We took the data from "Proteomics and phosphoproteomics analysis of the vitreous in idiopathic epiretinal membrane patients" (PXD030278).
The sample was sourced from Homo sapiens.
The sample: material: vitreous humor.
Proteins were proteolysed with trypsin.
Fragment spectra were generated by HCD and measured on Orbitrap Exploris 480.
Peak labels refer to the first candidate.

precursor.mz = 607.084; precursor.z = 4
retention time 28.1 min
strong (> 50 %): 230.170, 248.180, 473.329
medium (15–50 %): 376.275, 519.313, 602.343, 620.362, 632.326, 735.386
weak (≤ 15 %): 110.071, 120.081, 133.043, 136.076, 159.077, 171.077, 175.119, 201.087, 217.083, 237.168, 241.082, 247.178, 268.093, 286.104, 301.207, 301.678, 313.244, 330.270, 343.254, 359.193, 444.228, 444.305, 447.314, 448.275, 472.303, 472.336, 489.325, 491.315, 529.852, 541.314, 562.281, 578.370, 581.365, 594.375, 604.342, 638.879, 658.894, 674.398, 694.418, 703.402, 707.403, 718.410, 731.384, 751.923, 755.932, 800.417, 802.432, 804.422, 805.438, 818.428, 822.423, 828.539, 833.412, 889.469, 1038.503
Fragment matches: imm F = 120.081; internal AE = 201.087; internal TD = 217.083; tag ion = 230.170; y2++ = 237.168; b1 = 301.207; y1 = 376.275; b2 = 448.275; y4++ = 472.336; y2 = 473.329; a3 = 491.315; b3 = 519.313; y5++ = 529.852; y6++ = 594.375; b4-H2O = 602.343; b4 = 620.362; y7++ = 658.894; y8++ = 694.418; b5 = 735.386; y9++ = 751.923; b6 = 822.423; b8 = 1038.503
Top candidate: [+229.1629]-AFATDSTDAEEDK[+229.1629]IPK[+229.1629]
Assignment confidence: 99%
Calculated monoisotopic mass: 2424.2993 Da
Protein match: S-arrestin (SAG, P10523)
Location: 155-170
Precursor neutral mass: 2424.307 Da